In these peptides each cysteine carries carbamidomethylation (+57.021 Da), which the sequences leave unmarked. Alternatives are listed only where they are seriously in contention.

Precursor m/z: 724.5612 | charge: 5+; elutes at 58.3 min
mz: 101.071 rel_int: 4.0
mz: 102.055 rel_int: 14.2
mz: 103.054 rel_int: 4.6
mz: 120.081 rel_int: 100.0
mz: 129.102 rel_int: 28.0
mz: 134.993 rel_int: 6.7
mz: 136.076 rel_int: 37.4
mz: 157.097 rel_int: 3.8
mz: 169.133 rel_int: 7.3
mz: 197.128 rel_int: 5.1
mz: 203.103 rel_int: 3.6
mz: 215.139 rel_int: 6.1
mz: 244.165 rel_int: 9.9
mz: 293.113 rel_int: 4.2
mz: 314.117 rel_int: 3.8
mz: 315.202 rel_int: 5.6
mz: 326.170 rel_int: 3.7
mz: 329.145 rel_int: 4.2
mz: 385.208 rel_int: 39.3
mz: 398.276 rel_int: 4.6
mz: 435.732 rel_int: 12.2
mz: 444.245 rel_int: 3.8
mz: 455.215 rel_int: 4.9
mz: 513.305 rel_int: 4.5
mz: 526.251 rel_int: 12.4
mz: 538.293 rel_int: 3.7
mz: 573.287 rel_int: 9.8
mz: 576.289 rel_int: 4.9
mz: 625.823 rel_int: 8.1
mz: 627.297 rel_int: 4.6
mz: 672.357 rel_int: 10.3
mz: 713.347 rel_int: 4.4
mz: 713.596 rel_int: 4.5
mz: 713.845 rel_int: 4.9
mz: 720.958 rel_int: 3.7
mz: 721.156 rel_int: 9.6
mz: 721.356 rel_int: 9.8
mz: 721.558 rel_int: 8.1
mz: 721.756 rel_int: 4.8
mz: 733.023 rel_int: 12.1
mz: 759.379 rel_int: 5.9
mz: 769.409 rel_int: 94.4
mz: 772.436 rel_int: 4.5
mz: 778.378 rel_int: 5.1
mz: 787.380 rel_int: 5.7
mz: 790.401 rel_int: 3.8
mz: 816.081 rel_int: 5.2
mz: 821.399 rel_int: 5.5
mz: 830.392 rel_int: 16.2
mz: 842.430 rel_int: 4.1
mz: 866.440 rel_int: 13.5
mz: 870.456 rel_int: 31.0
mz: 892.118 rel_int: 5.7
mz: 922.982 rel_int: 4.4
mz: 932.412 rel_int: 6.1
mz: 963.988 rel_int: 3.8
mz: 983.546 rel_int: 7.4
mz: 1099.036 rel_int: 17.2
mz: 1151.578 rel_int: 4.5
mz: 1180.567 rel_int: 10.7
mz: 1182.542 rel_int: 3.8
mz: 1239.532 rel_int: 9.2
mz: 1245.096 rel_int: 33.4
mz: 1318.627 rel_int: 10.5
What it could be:
1. GVKIDKTDYMVGSYGPRAEEYEFLTPVEEAPK (confidence 99%)
PTMs: none
Elemental formula: C163H248N38O53S
Calculated mass: 3617.7600 Da
Backbone bonds with an ion: 16 of 31
Protein: Rho GDP-dissociation inhibitor 1 (ARHGDIA, P52565)
Residues: 136-167
Peak annotations: 102.055 (imm(E)) | 120.081 (imm(F)) | 129.102 (a2) | 136.076 (imm(Y)) | 157.097 (b2) | 169.133 (internal-PV-28) | 197.128 (internal-PV) | 215.139 (internal-LT) | 244.165 (y2) | 293.113 (internal-EY) | 315.202 (y3) | 326.170 (internal-PVE) | 385.208 (y7^2+) | 398.276 (b4) | 435.732 (y8^2+) | 444.245 (y4) | 455.215 (internal-PVEE) | 513.305 (b5) | 526.251 (internal-PVEEA) | 573.287 (y5) | 576.289 (b10^2+) | 625.823 (b11^2+) | 672.357 (y6) | 720.958 (precursor-18^5+) | 721.156 (precursor-17^5+) | 721.356 (precursor-17^5+ 13C) | 721.558 (precursor-17^5+ 13C2) | 721.756 (precursor-17^5+ 13C3) | 733.023 (b20^3+) | 769.409 (y7) | 787.380 (b21^3+) | 830.392 (b22^3+) | 870.456 (y8) | 983.546 (y9) | 1099.036 (b20^2+) | 1151.578 (b10) | 1180.567 (b21^2+) | 1245.096 (b22^2+) | 1318.627 (b23^2+)

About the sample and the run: The sample was sourced from Homo sapiens. Sample conditions: run type: fraction series; material: ureter tissue; clinical group: healthy; extract: whole tissue protein extract, OFFGel isoelectric focusing prefractionation, tryptic digest; method: Q Exactive, 120 min reversed-phase gradient, DDA; fraction: OFFGel fraction 3. The peptides come from proteins digested with trypsin. Tandem mass spectra were obtained by HCD.